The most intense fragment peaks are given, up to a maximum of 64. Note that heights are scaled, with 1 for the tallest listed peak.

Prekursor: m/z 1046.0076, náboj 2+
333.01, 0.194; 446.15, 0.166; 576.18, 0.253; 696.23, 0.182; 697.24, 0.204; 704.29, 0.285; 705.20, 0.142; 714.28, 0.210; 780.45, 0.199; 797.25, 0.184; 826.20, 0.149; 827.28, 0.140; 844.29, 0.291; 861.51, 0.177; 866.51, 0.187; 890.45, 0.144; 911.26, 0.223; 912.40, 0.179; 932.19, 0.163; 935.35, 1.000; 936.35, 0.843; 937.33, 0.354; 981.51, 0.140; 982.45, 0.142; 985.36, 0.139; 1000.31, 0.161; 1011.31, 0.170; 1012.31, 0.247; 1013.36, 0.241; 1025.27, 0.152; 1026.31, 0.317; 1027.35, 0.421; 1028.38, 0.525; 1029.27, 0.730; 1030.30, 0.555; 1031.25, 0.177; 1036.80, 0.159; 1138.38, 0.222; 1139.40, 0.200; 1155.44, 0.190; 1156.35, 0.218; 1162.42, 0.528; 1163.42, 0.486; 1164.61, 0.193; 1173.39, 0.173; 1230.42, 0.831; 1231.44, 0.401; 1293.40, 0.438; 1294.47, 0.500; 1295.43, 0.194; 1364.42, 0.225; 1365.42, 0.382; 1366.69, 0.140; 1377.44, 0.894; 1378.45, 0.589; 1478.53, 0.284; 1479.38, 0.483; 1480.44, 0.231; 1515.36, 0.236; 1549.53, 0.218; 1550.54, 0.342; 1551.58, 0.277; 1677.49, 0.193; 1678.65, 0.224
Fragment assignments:
  576.18 y5
  704.29 y6 +Q
  890.45 y7 +W
  1173.39 y10 +EPG
  1230.42 y11 +G
  1377.44 y12 +F
  714.28 b7
  861.51 b8 +F
  1155.44 y10-H2O
  1156.35 y10-NH3
  696.23 b7-H2O
  697.24 b7-NH3
  844.29 b8-NH3
  1036.80 p-H2O^2
  705.20 y6+i
  1231.44 y11+i
  1378.45 y12+i
Likeliest peptide: SALNTNIFGEPGWQGTGWR (prob. 90%)
PTMs: none
Elemental formula: C94H135N27O28
Monoisotopic mass: 2089.9970 Da
Share of listed intensity explained: 27%
Organism: Escherichia coli
Observed mass: 2090.001 Da

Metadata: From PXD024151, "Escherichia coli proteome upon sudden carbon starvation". The sample is from Escherichia coli. Sample details: material: cells. The peptides come from proteins digested with trypsin. Instrument used: LTQ Orbitrap Elite. Fragmentation used: CID. Low-resolution MS/MS; allow 0.5 m/z on fragment masses.